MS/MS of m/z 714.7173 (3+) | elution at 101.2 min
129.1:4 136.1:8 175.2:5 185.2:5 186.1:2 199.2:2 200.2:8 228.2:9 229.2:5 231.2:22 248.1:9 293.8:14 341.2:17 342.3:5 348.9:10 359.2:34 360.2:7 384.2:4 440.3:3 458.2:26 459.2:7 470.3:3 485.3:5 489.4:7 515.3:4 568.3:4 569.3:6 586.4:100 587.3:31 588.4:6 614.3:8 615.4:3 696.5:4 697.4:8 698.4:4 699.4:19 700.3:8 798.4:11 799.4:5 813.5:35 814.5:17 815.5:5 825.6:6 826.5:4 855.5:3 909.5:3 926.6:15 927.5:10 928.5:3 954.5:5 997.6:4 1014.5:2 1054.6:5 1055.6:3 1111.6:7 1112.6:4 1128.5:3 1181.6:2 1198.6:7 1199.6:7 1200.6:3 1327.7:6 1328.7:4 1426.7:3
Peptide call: SWALEEWKEGLPTRALQK
Match confidence: probable
Other candidates: none close
Modifications: none
Elemental formula: C98H152N26O28
Bond coverage: 3 of 17
From protein: Centromere protein F (CENPF, P49454)
Residues: 2-19
Organism: Homo sapiens
Precursor neutral mass: 2141.130 Da
Annotated peaks: y6²⁺ or b6²⁺ at 359.2; b4-H2O at 440.3; b4 at 458.2; b5-H2O at 569.3; y6-NH3 at 699.4; y6-NH3 M+1 at 700.3; y7 at 813.5; y7 M+1 at 814.5; y8-NH3 at 909.5; y8 at 926.6; y8 M+1 at 927.5; b10-H2O at 1198.6

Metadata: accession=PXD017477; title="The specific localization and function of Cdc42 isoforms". The specimen is from Homo sapiens. Recorded for this sample: strain: HEK; material: cell lysate; extract: GFP-Trap immunoprecipitation, on-bead trypsin/LysC digest; time: 2 days after transfection. Digestion protease: trypsin. MS2 spectra: HCD, acquired on Orbitrap Fusion. Fragment tolerance: 0.5 m/z.